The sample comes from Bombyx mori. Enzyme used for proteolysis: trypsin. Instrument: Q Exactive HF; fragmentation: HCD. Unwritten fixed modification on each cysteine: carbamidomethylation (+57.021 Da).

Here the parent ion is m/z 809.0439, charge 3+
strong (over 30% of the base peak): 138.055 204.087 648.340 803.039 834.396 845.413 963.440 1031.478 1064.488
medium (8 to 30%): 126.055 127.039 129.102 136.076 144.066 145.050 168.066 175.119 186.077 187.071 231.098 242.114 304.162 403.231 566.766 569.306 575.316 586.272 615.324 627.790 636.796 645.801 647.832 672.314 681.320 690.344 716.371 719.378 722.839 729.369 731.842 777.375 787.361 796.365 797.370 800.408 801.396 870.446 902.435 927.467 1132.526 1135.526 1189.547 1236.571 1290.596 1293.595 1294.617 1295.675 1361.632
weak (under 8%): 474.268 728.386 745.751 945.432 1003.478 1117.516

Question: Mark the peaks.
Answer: 175.119 = y1 +R | 304.162 = y2 +E | 403.231 = y3 +V | 474.268 = y4 +A | 575.316 = y5 +T | 690.344 = y6 +D | 777.375 = y7 +S | 834.396 = y8 +G | 963.440 = y9 +E | 1064.488 = y10 +T | 1135.526 = y11 +A | 1236.571 = y12 +T | 1293.595 = y13 +G | 615.324 = b5 | 716.371 = b6 +T | 845.413 = b7 +E | 902.435 = b8 +G | 1031.478 = b9 +E | 1132.526 = b10 +T | 566.766 = b10²⁺ | 1189.547 = b11 +G | 1290.596 = b12 +T | 645.801 = b12²⁺ | 1361.632 = b13 +A | 681.320 = b13²⁺ | 731.842 = b14²⁺ +T | 796.365 = b15²⁺ +E | 945.432 = y9-H2O | 1117.516 = y11-H2O | 586.272 = b11-H2O²⁺ | 636.796 = b12-H2O²⁺ | 672.314 = b13-H2O²⁺ | 722.839 = b14-H2O²⁺ | 787.361 = b15-H2O²⁺ | 1003.478 = a9 | 803.039 = p-H2O³⁺ | 187.071 = int. EG | 231.098 = int. TE

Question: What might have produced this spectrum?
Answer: RQQTTTEGETGTATEGSDTAVER
Confidence in the match: 0.99

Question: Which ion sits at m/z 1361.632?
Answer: Peak m/z 1361.632 -> b13: the first 13 residues (RQQTTTEGETGTA), charge 1+.

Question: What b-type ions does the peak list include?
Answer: b5, b6, b7, b8, b9, b10, b11, b12, b13, b14 and b15.

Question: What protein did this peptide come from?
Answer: 26S proteasome non-ATPase regulatory subunit 4 (778515, Q2F5X3), residues 240 to 262.

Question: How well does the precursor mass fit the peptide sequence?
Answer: Calculated m/z 809.0406 implies an error of +4.0 ppm.